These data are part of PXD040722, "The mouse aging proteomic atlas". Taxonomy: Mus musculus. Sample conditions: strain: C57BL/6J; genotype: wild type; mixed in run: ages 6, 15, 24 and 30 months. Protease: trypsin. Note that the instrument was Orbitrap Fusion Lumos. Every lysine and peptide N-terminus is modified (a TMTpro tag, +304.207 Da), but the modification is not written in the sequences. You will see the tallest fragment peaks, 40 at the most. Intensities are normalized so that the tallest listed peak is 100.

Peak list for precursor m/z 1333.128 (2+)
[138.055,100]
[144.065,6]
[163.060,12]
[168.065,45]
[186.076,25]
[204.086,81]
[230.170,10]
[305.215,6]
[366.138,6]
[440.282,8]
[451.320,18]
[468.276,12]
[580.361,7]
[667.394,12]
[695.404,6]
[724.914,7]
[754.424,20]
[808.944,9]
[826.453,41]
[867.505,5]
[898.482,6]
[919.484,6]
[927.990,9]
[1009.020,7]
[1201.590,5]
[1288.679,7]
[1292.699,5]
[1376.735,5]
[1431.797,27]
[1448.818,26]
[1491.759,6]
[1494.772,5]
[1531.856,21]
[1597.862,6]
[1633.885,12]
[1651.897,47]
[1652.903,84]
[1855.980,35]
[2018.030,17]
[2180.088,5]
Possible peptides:
1. YN(+1216.42)ISSEK	90%
Modifications: an N-glycan of composition HexNAc2Hex5 on N2
Molecular formula: C98[13C]14H183N13[15N]4O55
Cleavages seen: 6 of 6
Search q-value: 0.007
Neutral mass: 2664.241 Da
Fragment matches: 451.32: y1, 580.36: y2, 667.39: y3, 754.42: y4, 867.51: y5, 468.28: b1, 695.40: b3, 440.28: a1, 138.06: HexNAc fragment, 144.07: HexNAc fragment, 168.07: HexNAc-2H2O, 186.08: HexNAc-H2O, 204.09: HexNAc, 366.14: HexHexNAc, 724.91: Y0 2+, 826.45: Y1 2+, 927.99: Y2 2+, 1009.02: Y3 2+, 1448.82: Y0, 1651.90: Y1, 305.22: intact tag, 1652.90: Y1 iso1